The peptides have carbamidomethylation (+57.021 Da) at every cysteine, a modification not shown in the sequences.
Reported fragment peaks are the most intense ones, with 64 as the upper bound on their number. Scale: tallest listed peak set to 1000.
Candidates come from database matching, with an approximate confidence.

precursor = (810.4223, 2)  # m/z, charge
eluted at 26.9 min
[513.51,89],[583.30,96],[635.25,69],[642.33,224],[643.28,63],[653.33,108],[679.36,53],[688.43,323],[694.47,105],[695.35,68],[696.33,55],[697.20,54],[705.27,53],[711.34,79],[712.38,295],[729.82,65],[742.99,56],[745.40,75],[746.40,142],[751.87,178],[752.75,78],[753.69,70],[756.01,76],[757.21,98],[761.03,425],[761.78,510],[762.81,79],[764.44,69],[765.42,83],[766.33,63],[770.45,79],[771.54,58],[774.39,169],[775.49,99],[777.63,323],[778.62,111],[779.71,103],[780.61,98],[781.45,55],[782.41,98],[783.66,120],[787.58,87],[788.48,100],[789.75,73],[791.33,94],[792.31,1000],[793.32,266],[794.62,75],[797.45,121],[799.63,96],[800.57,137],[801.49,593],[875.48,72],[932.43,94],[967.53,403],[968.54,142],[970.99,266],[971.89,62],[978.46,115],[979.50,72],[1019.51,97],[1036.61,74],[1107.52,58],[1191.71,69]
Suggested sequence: EDLASHPLDEPLKR - 99%
Calculated monoisotopic mass: 1618.8315 Da
Precursor error: -0.9 ppm
Explained intensity: 26%
Bonds covered: 6 of 13
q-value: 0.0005
Observed mass: 1618.830 Da
What each peak is:
[513.51,89] [y_4],[583.30,96] [?],[635.25,69] [b_6-H2O],[642.33,224] [y_5],[643.28,63] [y_5 iso1],[653.33,108] [b_6],[679.36,53] [?],[688.43,323] [y_12++],[694.47,105] [?],[695.35,68] [?],[696.33,55] [?],[697.20,54] [?],[705.27,53] [?],[711.34,79] [?],[712.38,295] [?],[729.82,65] [?],[742.99,56] [?],[745.40,75] [?],[746.40,142] [?],[751.87,178] [?],[752.75,78] [?],[753.69,70] [?],[756.01,76] [?],[757.21,98] [y_6],[761.03,425] [?],[761.78,510] [?],[762.81,79] [?],[764.44,69] [?],[765.42,83] [?],[766.33,63] [?],[770.45,79] [?],[771.54,58] [?],[774.39,169] [?],[775.49,99] [?],[777.63,323] [?],[778.62,111] [?],[779.71,103] [?],[780.61,98] [?],[781.45,55] [?],[782.41,98] [?],[783.66,120] [?],[787.58,87] [?],[788.48,100] [?],[789.75,73] [?],[791.33,94] [?],[792.31,1000] [?],[793.32,266] [?],[794.62,75] [?],[797.45,121] [?],[799.63,96] [?],[800.57,137] [?],[801.49,593] [parent-H2O++],[875.48,72] [?],[932.43,94] [?],[967.53,403] [y_8],[968.54,142] [y_8 iso1],[970.99,266] [?],[971.89,62] [?],[978.46,115] [b_9],[979.50,72] [b_9 iso1],[1019.51,97] [?],[1036.61,74] [?],[1107.52,58] [b_10],[1191.71,69] [y_10]

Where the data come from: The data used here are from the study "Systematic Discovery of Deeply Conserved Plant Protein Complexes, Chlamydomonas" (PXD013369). Sample species: Chlamydomonas reinhardtii. The protease used was trypsin. MS/MS fragmentation: CID. The fragment scans are low resolution (about ±0.5 m/z).